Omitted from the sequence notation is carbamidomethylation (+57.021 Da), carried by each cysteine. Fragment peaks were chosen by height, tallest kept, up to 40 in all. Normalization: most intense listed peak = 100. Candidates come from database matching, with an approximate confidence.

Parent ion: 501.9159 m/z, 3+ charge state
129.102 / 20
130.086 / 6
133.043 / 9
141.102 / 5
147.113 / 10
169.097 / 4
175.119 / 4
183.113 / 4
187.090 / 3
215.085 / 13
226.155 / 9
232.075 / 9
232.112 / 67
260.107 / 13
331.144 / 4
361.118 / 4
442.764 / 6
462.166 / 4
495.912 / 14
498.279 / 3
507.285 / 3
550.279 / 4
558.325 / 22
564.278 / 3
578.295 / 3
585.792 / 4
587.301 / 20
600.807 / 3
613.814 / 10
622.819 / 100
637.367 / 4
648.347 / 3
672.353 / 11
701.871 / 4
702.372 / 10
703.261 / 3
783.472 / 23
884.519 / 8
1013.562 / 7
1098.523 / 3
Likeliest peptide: CVACETPKPGTGVK 0.99
Mods: only the fixed ones
Elemental formula: C62H106N18O21S2
Mass error: +2.5 ppm
Fragment annotation:
| m/z | ion |
|---|---|
| 622.819 | y12++ |
| 232.112 | a2 |
| 783.472 | y8 |
| 558.325 | y6 |
| 129.102 | y1-H2O |
| 587.301 | y11++ |
| 495.912 | precursor-H2O+++ |
| 260.107 | b2 |
| 672.353 | y13++ |
| 147.113 | y1 |
| 613.814 | y12-H2O++ |
| 133.043 | a1 |
| 232.075 | internal AC |
| 226.155 | internal PK |
| 884.519 | y9 |
| 1013.562 | y10 |
| 442.764 | y9++ |
| 130.086 | y1-NH3 |
| 361.118 | internal ACE |
| 331.144 | b3 |
| 462.166 | internal ACET |
| 703.261 | b6-H2O |
| 578.295 | y11-H2O++ |
| 498.279 | y10-H2O++ |
| 507.285 | y10++ |

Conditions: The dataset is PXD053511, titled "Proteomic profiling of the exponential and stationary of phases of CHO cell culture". Sample organism: Cricetulus griseus. Recorded for this sample: strain: CHO-K1GS (non-antibody producing); material: cell pellet; medium: CD FortiCHO with 4 mM L-glutamine; treatment: cycloheximide before harvest; dose: 100 µg/ml for 5 min; time: 96 h (exponential phase). Enzyme: trypsin. The peptide ions were fragmented by HCD; the mass spectrometer was Orbitrap Eclipse.